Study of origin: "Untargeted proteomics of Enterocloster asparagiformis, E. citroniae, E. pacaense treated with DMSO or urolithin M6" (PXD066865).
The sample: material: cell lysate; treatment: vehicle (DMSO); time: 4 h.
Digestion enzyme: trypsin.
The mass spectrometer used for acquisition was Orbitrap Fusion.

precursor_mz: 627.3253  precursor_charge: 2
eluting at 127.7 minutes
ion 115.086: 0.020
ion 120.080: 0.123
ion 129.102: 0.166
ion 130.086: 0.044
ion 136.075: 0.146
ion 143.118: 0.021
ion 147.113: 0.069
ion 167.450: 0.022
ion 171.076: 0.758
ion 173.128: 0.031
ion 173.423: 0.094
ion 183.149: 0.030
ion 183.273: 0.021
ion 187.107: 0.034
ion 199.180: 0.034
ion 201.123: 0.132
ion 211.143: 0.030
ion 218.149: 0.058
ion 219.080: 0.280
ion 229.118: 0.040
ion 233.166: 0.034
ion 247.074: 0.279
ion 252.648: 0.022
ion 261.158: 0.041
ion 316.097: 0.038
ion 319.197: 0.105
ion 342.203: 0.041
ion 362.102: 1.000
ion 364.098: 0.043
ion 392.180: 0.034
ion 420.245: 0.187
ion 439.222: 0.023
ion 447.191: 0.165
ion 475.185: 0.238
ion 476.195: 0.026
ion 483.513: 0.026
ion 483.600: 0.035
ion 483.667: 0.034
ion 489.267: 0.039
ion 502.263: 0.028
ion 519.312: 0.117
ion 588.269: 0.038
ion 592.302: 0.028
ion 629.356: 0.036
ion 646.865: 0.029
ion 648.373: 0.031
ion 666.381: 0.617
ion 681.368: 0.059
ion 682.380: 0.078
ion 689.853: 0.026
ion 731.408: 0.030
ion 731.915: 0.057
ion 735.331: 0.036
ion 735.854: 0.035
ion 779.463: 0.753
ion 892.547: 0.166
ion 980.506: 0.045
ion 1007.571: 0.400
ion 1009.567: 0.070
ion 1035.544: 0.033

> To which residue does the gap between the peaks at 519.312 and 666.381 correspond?
The observed gap, 147.069, agrees with the residue mass of phenylalanine (F), 147.068.

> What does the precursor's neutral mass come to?
(m/z − 1.00728) × 2 = 1252.636 Da.

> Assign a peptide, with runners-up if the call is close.
- (ac)-GM(ox)DIIFVTTAK [90%]

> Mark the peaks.
120.080 -> imm(F), 129.102 -> y1-H2O, 130.086 -> y1-NH3, 147.113 -> y1, 201.123 -> y2-NH3, 218.149 -> y2, 219.080 -> a2, 229.118 -> internal-DI, 233.166 -> internal-IF-CO, 247.074 -> b2, 261.158 -> internal-IF, 319.197 -> y3, 342.203 -> internal-DII, 362.102 -> b3, 420.245 -> y4, 447.191 -> a4, 475.185 -> b4, 489.267 -> internal-DIIF, 519.312 -> y5, 588.269 -> b5, 648.373 -> y6-H2O, 666.381 -> y6, 735.331 -> b6, 779.463 -> y7, 892.547 -> y8, 1007.571 -> y9

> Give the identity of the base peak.
The ion at m/z 362.102 is b3, corresponding to the first 3 residues (GMD), charge 1+.

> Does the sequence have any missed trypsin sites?
Zero missed sites.

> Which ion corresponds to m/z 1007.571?
The signal at m/z 1007.571 corresponds to y9, namely the last 9 residues (DIIFVTTAK), charge 1+.